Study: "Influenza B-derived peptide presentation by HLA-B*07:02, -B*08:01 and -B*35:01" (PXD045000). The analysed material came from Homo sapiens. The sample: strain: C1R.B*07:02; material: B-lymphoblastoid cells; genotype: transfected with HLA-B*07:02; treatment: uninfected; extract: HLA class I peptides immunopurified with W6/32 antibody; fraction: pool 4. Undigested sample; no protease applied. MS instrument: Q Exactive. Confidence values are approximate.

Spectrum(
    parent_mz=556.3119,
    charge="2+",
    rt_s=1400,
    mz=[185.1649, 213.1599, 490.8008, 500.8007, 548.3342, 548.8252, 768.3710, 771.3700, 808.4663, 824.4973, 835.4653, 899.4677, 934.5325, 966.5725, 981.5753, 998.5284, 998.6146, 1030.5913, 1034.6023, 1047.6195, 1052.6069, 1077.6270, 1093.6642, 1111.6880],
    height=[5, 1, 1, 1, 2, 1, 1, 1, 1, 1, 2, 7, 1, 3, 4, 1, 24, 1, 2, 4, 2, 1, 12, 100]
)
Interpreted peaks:
ion	m/z
y6	771.37
y7 +K	899.47
y8 +V	998.53
b2 +LV	213.16
y7-CH4SO	835.47
y8-CH4SO	934.53
a2	185.16
Call: LVKKYM[Oxidation]NSL [0.90]
Modifications: oxidation on M6
Elemental formula: C50H86N12O14S
Calculated mass: 1110.6107 Da
Error: -1.3 ppm
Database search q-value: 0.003
Protein: Acyl-CoA (8-3)-desaturase (FADS1, O60427)
Residues: 80-88
Organism: Homo sapiens
Residues the ladder does not order: K4-L9